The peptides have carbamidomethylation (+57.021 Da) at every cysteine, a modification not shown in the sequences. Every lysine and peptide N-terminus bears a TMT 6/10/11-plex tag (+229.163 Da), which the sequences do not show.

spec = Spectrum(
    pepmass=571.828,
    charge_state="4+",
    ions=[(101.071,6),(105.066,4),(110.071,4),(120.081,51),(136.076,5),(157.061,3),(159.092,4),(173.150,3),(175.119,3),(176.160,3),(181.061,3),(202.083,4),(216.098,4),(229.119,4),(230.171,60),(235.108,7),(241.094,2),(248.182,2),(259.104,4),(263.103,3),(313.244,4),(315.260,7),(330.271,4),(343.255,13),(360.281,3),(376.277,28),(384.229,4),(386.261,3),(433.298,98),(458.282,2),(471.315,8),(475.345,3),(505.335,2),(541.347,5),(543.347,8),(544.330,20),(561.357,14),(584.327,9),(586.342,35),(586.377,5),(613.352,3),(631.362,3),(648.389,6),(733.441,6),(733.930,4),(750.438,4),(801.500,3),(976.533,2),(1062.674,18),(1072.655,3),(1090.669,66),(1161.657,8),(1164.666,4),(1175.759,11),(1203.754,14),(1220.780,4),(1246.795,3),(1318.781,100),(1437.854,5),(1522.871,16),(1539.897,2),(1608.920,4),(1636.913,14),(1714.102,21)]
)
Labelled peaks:
101.071: imm. Q
120.081: imm. F
202.083: internal NS
216.098: internal SQ
229.119: internal LD
230.171: intact tag
235.108: internal DF-CO
241.094: internal GNS-H2O
259.104: internal GNS
263.103: internal DF
315.260: a1
343.255: b1
376.277: y1
433.298: y2
471.315: b2
505.335: internal FK
543.347: y3-H2O
544.330: y3-NH3
561.357: y3
586.342: b3
586.377: internal KLD
631.362: y4-NH3
648.389: y4
1062.674: a5
1072.655: b5-H2O
1090.669: b5
1175.759: a6
1203.754: b6
1318.781: b7
1522.871: b9
1608.920: a10
1636.913: b10
Proposed sequence: LQDFKLDFGNSQGK (99%)
PTMs: only the fixed ones
Chemical formula: C95[13C]12H169N22[15N]3O29
Monoisotopic mass: 2283.2832 Da
Backbone bonds with an ion: 11 of 13
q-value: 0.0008
From protein: Gamma-glutamylcyclotransferase (GGCT, O75223)
Order not shown by the fragments: F4-K5, F8-G9

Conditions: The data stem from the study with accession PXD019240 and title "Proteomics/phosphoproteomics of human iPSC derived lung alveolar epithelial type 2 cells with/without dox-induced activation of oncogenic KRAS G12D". Sample: Homo sapiens. Sample conditions: strain: iPSC line with NKX2-1 GFP and SFTPC tdTomato reporters; material: iPSC-derived alveolar epithelial type 2 cells; genotype: doxycycline-inducible KRAS G12D in AAVS1; extract: whole proteome; tmt mix: doxycycline vs vehicle. The protease used was trypsin. Mass spectrometer used: Q Exactive HF-X. Fragment m/z values are singly charged equivalents where a charge could be assigned, and as recorded otherwise.